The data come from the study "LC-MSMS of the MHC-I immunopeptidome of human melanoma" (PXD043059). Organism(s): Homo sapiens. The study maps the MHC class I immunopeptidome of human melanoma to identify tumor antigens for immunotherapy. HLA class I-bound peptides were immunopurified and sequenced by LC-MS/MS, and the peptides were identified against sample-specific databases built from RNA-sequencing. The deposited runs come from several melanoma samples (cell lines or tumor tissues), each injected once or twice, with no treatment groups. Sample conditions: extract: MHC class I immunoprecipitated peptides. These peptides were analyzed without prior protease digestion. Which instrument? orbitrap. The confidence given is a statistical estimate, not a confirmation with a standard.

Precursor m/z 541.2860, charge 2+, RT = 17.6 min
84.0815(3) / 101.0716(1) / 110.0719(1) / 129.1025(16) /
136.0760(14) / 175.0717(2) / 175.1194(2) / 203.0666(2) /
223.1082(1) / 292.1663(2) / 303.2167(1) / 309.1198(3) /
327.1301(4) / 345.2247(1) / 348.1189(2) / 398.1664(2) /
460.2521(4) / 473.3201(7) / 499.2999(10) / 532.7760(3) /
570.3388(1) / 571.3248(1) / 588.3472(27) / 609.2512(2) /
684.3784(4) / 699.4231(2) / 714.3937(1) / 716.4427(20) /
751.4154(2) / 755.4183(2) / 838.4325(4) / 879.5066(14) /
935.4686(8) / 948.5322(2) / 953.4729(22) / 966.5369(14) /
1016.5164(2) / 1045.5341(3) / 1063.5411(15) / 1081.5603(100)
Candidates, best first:
#1 DSYKDAVRK [very high]
Elemental formula: C46H76N14O16
Calculated mass: 1080.5564 Da
Matched intensity: 73%
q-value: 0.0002
Protein's organism: Homo sapiens
Precursor neutral mass: 1080.557 Da
Order not shown by the fragments: A6-V7
Peaks accounted for: imm. K-NH3 84.0815; y1-H2O+ 129.1025; imm. Y 136.0760; a2+ 175.0717; b2+ 203.0666; y2+ 303.2167; b3-H2O+ 348.1189; y4+ 473.3201; p-NH3++ 532.7760; y5-H2O+ 570.3388; y5-NH3+ 571.3248; y5+ 588.3472; b5+ 609.2512; y6-NH3+ 699.4231; y6+ 716.4427; y7+ 879.5066; b8+ 935.4686; y8-H2O+ 948.5322; y8+ 966.5369; p+ 1081.5603